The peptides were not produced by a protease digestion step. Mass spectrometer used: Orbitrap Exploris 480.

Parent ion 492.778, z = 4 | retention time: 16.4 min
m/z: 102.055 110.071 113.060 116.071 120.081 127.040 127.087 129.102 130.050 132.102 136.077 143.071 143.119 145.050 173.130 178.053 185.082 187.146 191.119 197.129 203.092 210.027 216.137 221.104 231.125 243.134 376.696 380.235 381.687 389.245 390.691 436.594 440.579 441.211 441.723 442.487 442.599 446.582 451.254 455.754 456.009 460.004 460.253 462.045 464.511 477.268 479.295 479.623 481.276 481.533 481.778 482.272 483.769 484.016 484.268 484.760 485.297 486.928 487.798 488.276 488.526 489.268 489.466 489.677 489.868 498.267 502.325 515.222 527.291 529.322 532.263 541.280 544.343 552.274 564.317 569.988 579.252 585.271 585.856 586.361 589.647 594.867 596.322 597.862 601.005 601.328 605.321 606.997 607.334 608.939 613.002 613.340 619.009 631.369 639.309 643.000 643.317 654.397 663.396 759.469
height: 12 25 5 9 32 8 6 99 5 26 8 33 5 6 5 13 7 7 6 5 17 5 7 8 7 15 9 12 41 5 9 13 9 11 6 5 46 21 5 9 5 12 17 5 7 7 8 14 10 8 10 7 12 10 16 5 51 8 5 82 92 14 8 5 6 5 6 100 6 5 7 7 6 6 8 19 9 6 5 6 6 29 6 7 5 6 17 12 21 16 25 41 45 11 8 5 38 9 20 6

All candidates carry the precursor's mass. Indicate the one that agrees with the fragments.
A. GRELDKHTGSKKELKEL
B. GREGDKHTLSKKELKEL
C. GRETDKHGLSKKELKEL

GREGDKHTLSKKELKEL, listed as B.

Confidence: very strong
Identified fragments:
  132.102 y_1
  389.245 y_3
  502.325 y_4
  631.369 y_5
  759.469 y_6
  380.235 y_6^2+
  487.798 y_8^2+
  544.343 y_9^2+
  594.867 y_10^2+
  663.396 y_11^2+
  442.599 y_11^3+
  485.297 y_12^3+
  515.222 b_5
  643.317 b_6
  390.691 b_7^2+
  441.211 b_8^2+
  541.280 b_10^2+
  605.321 b_11^2+
  446.582 b_12^3+
  527.291 b_14^3+
  569.988 b_15^3+
  613.002 b_16^3+
  243.134 y_2-H2O
  585.856 y_10-H2O^2+
  381.687 b_7-H2O^2+
  532.263 b_10-H2O^2+
  596.322 b_11-H2O^2+
  488.276 precursor-H2O^4+
  488.526 precursor-NH3^4+
  216.137 internal SK
  102.055 Imm-E
  110.071 Imm-H
  586.361 y_10-H2O^2+ isotope
  613.340 b_16^3+ isotope